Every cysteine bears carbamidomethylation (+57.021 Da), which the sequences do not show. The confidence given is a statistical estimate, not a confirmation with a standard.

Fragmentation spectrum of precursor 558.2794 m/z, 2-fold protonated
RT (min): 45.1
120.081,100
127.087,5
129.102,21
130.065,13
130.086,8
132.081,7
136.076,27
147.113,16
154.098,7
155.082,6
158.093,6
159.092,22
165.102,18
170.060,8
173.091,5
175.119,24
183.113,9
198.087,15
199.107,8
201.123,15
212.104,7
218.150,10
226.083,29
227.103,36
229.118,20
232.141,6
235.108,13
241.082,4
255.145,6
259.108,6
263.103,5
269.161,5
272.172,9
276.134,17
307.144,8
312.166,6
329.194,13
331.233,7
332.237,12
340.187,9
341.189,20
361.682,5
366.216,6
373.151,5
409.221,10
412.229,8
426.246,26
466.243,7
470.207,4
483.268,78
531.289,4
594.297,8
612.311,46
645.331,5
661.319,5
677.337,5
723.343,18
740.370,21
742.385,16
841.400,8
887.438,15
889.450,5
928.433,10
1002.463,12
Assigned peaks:
mz,ion
175.119,y1
232.141,y2
329.194,y3
426.246,y4
483.268,y5
612.311,y6
740.370,y7
887.438,y8
1002.463,y9
229.118,b2
158.093,y1-NH3
312.166,y3-NH3
409.221,y4-NH3
466.243,y5-NH3
594.297,y6-H2O
723.343,y7-NH3
361.682,y7-H2O 2+
201.123,a2
127.087,internal GP-CO
155.082,internal GP
235.108,internal DF-CO
263.103,internal DF
276.134,internal FQ
120.081,imm F
Peptide call: LDFQEGPPGR
Certainty: secure
Modified residues: none; Theoretical neutral mass: 1114.5407 Da; Precursor error: +3.2 ppm; Bond coverage: 9 of 9; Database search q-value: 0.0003; Precursor neutral mass: 1114.544 Da

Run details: Peptides were generated by digestion with trypsin. Spectra from Q Exactive, fragmentation method HCD.